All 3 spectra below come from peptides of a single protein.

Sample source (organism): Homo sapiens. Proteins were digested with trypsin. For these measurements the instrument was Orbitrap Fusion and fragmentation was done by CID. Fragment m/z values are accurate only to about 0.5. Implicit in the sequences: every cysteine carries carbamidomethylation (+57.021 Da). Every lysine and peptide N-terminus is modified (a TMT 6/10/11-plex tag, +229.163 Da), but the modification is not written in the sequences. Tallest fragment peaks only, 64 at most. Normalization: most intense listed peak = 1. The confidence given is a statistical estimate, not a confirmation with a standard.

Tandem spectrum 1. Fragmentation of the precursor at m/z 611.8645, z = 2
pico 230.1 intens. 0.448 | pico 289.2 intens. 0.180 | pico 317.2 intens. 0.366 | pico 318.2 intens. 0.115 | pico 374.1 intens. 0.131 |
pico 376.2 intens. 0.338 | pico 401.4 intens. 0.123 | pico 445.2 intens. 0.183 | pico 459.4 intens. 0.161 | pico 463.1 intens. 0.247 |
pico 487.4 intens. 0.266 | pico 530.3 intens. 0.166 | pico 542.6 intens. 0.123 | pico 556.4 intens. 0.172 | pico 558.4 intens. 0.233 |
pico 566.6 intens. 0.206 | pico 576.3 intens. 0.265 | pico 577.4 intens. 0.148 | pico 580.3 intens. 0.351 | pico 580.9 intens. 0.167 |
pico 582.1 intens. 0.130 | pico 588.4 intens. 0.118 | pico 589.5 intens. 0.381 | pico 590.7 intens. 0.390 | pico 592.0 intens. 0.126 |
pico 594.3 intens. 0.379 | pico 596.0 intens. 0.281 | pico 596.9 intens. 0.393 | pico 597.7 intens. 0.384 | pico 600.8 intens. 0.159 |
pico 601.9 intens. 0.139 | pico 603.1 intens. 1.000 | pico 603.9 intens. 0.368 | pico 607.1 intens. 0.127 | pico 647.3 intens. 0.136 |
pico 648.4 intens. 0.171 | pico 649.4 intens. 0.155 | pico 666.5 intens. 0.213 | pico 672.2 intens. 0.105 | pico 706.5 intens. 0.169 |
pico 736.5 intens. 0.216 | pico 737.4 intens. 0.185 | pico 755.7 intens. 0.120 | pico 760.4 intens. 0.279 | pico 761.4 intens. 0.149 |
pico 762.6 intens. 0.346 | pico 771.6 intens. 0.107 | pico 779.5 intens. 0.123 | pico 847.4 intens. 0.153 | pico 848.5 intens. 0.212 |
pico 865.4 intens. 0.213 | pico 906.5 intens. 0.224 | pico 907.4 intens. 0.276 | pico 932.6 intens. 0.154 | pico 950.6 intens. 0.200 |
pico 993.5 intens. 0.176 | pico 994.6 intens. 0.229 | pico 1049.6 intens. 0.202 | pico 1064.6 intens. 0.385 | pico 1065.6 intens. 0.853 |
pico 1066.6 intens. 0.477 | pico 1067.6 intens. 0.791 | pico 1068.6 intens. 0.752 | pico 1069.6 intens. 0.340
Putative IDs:
- SGLCLSK: 0.98
Assigned peaks:
* 603.1 = precursor-H2O^2
* 317.2 = b_1
* 376.2 = y_1
* 760.4 = b_5
* 487.4 = b_3
* 576.3 = y_3
* 463.1 = y_2
* 906.5 = y_6
* 736.5 = y_4
* 289.2 = a_1
* 847.4 = b_6
* 761.4 = b_5 13C
* 647.3 = b_4
* 374.1 = b_2

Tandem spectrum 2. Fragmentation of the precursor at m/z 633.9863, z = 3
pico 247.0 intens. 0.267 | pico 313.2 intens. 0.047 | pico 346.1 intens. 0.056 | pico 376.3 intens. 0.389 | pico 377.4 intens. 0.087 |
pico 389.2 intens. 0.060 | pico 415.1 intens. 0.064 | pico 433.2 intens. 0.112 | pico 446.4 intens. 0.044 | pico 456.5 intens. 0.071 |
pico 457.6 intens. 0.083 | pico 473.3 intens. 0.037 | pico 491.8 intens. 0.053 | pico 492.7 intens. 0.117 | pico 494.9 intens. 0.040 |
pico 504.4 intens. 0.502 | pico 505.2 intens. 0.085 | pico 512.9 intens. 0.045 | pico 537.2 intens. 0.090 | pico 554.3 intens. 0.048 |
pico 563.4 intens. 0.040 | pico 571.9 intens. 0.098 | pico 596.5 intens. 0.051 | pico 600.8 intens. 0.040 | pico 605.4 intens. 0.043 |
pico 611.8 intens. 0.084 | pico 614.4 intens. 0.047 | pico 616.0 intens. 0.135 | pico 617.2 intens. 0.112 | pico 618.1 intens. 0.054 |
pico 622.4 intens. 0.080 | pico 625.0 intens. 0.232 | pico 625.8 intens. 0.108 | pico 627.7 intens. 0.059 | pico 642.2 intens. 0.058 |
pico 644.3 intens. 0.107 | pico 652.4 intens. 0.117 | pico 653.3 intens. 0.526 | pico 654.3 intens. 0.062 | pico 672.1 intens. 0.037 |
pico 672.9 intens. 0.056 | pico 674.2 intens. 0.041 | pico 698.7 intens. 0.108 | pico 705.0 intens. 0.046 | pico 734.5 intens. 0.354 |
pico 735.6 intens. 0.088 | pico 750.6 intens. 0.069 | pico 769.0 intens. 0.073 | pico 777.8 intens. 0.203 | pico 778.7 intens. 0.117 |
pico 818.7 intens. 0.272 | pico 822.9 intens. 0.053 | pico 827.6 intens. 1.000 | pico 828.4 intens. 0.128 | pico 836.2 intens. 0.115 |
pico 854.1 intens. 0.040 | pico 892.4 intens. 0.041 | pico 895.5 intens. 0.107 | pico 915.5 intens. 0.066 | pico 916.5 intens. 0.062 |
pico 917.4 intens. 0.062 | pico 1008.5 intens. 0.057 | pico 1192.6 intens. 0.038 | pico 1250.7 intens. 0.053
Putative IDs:
- EYEDEIDCLQK: 0.99
Assigned peaks:
* 504.4 = y_2
* 376.3 = y_1
* 698.7 = b_9^2
* 625.8 = y_8^2
* 895.5 = b_5
* 377.4 = y_1 13C
* 505.2 = y_2 13C
* 389.2 = y_4^2
* 642.2 = b_8^2
* 1008.5 = b_6
* 892.4 = y_5

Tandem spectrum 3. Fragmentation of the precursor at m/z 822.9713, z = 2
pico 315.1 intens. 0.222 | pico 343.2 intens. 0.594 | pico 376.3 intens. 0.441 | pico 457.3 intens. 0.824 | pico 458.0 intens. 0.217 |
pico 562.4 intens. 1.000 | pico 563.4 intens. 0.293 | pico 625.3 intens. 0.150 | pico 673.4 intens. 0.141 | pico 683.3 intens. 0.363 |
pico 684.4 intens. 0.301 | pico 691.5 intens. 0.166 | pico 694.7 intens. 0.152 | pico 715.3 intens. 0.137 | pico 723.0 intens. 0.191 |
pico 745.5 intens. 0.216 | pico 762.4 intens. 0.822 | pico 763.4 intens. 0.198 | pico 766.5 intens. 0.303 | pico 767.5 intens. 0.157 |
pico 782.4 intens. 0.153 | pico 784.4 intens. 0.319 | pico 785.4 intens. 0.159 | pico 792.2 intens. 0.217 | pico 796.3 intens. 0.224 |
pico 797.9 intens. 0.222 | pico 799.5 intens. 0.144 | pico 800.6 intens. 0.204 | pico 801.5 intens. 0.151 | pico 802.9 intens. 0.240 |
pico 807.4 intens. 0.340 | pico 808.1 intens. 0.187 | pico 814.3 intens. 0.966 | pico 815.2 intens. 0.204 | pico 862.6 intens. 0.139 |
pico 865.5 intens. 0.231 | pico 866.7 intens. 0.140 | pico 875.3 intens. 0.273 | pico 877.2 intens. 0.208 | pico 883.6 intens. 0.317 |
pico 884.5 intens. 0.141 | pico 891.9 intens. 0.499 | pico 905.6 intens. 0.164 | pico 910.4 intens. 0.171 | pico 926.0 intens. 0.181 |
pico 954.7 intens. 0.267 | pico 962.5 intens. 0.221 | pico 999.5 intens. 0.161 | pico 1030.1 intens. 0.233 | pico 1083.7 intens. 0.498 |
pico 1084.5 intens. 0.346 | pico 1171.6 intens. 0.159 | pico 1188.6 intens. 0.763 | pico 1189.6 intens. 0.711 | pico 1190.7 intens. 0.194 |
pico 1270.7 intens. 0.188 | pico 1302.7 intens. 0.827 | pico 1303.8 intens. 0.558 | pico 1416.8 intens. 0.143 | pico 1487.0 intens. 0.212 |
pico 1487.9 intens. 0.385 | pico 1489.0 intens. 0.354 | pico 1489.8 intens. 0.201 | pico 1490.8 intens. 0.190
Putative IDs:
- INPETVAEWK: 0.99
Assigned peaks:
* 562.4 = y_2
* 814.3 = precursor-H2O^2
* 1302.7 = y_9
* 457.3 = b_2
* 762.4 = y_4
* 1188.6 = y_8
* 1189.6 = y_8 13C
* 343.2 = b_1
* 1303.8 = y_9 13C
* 1083.7 = b_8
* 376.3 = y_1
* 683.3 = b_4
* 1084.5 = b_8 13C
* 784.4 = b_5
* 883.6 = b_6
* 563.4 = y_2 13C
* 865.5 = b_6-H2O
* 315.1 = a_1
* 962.5 = y_6
* 763.4 = y_4 13C
* 785.4 = b_5 13C
* 1171.6 = y_8-NH3
* 673.4 = y_3-H2O
* 884.5 = b_6 13C

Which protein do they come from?
ORC ubiquitin ligase 1 (OBI1, Q5W0B1).

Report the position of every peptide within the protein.
EYEDEIDCLQK (98-108), INPETVAEWK (152-161), SGLCLSK (503-509).

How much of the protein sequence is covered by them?
Of the 726 residues in the protein, the peptides cover 28, or 4%.